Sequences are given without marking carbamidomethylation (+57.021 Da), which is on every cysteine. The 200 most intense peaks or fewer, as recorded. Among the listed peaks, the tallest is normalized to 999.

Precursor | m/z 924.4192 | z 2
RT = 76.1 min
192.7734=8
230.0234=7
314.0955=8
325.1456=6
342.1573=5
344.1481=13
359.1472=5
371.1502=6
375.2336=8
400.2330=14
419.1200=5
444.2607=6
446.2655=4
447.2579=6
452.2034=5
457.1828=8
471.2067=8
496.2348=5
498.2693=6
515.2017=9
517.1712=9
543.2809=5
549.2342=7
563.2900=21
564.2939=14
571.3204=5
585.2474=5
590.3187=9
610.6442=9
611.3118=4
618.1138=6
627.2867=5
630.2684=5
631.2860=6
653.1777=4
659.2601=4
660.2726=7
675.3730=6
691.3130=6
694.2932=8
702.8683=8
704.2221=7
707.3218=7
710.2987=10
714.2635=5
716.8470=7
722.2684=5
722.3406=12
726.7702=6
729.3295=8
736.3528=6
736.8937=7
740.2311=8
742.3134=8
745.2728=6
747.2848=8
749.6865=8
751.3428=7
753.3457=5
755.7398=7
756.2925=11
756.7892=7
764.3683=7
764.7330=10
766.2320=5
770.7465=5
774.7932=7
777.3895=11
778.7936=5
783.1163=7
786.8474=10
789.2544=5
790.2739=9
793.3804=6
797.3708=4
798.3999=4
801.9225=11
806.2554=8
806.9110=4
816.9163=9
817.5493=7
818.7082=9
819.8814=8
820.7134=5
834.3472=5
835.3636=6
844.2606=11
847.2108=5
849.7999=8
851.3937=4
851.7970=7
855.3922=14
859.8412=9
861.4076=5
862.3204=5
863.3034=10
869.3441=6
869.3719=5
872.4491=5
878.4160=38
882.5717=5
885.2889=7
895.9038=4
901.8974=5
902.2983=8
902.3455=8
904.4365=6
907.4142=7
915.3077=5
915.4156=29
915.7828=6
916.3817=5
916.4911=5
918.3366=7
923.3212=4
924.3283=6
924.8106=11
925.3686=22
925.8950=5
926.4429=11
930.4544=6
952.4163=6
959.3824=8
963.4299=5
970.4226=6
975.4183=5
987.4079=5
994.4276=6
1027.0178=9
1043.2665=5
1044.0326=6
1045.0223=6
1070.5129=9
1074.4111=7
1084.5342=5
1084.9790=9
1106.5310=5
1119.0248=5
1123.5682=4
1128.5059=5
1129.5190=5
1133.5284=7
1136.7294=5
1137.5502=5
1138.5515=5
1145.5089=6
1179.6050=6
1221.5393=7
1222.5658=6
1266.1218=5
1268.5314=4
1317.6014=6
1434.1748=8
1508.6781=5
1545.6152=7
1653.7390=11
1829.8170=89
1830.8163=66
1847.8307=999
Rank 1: HGFDGLDLDWEYPGAR
Est. probability: 90%
PTMs: none
Formula: C84H114N22O26
Calculated monoisotopic mass: 1846.8275 Da
Matched intensity: 53%
Backbone bonds with an ion: 9 of 15
Order not fixed by the main ion series: H1-G2, G5-L6, W10-E11, P13-R16
Peaks accounted for: 342.16 (b3) | 400.23 (y4) | 457.18 (b4) | 563.29 (y5) | 564.29 (y5 iso1) | 627.29 (b6) | 742.31 (b7) | 855.39 (b8) | 878.42 (y7) | 915.42 (parent-H2O²⁺) | 952.42 (b9-H2O) | 970.42 (b9) | 975.42 (y8-H2O) | 1106.53 (y9) | 1221.54 (y10) | 1317.60 (y11-NH3) | 1653.74 (y14) | 1847.83 (parent)

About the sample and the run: The sample was digested using trypsin. The experiment used timsTOF Pro as its mass spectrometer.